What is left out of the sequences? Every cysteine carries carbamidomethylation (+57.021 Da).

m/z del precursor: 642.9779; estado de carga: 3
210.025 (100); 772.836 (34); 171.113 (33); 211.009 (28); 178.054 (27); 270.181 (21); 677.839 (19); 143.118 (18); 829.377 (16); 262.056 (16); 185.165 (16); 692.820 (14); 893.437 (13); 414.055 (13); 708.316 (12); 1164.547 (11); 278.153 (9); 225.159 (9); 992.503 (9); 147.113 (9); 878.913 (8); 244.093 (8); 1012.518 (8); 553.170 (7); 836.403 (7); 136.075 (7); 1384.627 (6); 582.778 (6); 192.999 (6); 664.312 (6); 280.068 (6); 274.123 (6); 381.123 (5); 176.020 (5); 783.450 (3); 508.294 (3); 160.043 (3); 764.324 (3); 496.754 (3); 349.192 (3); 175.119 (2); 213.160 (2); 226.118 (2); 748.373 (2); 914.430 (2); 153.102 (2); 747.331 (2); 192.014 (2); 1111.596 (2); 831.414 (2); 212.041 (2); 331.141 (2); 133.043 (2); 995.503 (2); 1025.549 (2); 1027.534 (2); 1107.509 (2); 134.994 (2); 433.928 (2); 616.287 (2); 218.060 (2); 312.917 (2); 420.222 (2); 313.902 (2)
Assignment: VAVICGYGDVGKGCAAAMK (confidence 99%)
Molecular formula: C81H135N23O25S3
Theoretical neutral mass: 1925.9162 Da
Bond coverage: 15 of 18
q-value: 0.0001
Residues the ladder does not order: G8-D9, G13-A15
Marked peaks:
147.113	y1+
278.153	y2+
349.192	y3+
420.222	y4+
708.316	y7+
836.403	y8+
893.437	y9+
992.503	y10+
496.754	y10++
1164.547	y12+
582.778	y12++
664.312	y13++
1384.627	y14+
692.820	y14++
772.836	y15++
829.377	y16++
878.913	y17++
914.430	y18++
171.113	b2+
270.181	b3+
764.324	y15-NH3++
153.102	b2-H2O+
143.118	a2+
185.165	int. VI-CO
213.160	int. VI
218.060	int. CG
274.123	int. IC
331.141	int. ICG
381.123	int. CGY
133.043	immonium C(cam)
136.075	immonium Y

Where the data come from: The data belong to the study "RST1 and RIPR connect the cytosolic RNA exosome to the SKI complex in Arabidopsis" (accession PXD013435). Organism of origin: Arabidopsis thaliana. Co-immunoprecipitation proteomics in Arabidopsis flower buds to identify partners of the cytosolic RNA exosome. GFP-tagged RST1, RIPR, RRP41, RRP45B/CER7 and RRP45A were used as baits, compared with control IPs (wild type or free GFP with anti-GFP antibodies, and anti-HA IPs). Digestion: trypsin. MS/MS acquired on Q Exactive.